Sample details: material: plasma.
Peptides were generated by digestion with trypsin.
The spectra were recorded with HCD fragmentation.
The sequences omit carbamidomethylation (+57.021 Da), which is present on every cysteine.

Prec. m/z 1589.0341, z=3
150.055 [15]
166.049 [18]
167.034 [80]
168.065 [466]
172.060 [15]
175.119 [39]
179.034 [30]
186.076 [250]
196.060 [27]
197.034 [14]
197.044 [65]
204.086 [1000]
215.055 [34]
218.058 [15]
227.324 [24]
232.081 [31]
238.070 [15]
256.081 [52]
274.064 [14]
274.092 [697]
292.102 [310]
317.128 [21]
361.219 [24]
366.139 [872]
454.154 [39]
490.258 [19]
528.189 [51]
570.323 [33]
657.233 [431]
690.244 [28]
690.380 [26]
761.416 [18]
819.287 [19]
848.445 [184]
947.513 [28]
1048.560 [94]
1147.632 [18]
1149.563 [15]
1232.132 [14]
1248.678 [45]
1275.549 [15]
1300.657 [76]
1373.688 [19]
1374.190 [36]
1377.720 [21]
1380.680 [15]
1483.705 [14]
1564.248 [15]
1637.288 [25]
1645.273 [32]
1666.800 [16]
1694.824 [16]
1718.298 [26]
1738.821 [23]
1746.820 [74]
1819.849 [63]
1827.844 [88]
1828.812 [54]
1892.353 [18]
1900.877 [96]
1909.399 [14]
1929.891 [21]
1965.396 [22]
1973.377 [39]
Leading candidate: GCVLLSYLNETVTVSASLESVR plus an N-glycan near 2368 Da; its composition is open (prob. 90%)
Neutral mass: 4764.080 Da
Assignments: 168.065 is oxonium HexNAc-2H2O, 175.119 is y1, 186.076 is oxonium HexNAc-H2O, 204.086 is oxonium HexNAc, 218.058 is b2, 274.092 is oxonium NeuAc-H2O, 292.102 is oxonium NeuAc, 317.128 is b3, 361.219 is y3, 366.139 is oxonium HexHexNAc, 490.258 is y4, 528.189 is oxonium Hex2HexNAc, 657.233 is oxonium HexHexNAcNeuAc, 690.380 is y6, 761.416 is y7, 848.445 is y8, 947.513 is y9, 1048.560 is y10, 1147.632 is y11, 1149.563 is b10, 1248.678 is y12, 1300.657 is Y1^2+, 1373.688 is Y1+Fuc^2+, 1374.190 is Y1+Fuc^2+ 13C, 1377.720 is y13, 1564.248 is Y4^2+, 1645.273 is Y5^2+